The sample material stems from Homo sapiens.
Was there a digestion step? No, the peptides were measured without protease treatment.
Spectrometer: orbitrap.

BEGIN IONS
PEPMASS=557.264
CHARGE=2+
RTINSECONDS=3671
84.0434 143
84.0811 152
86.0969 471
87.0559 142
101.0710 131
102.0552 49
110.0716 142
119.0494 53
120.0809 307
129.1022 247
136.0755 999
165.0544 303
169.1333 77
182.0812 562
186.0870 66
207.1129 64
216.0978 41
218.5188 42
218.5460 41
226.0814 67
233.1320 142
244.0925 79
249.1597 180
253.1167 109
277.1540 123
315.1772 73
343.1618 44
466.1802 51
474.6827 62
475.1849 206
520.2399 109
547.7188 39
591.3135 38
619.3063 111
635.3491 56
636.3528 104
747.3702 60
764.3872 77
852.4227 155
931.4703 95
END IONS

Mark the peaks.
{"y1": 182.0812, "y2": 253.1167, "b2": 277.1540, "b4": 520.2399, "b5": 619.3063, "b6": 747.3702, "a2": 249.1597, "a5": 591.3135, "internal-NA": 186.0870, "internal-QD-CO": 216.0978, "internal-QD": 244.0925, "internal-QDV": 343.1618, "immonium Q-NH3": 84.0434, "immonium L/I": 86.0969, "immonium N": 87.0559, "immonium Q": 101.0710, "immonium Y": 136.0755}

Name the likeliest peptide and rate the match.
YLQDVQNAY (0.99)

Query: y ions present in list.
y1 and y2.

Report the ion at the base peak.
Peak at m/z 136.0755, assigned immonium Y: the immonium ion of tyrosine.

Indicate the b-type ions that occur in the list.
b2, b4, b5 and b6.

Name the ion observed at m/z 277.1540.
That peak, m/z 277.1540, is b2: the first 2 residues (YL), charge 1+.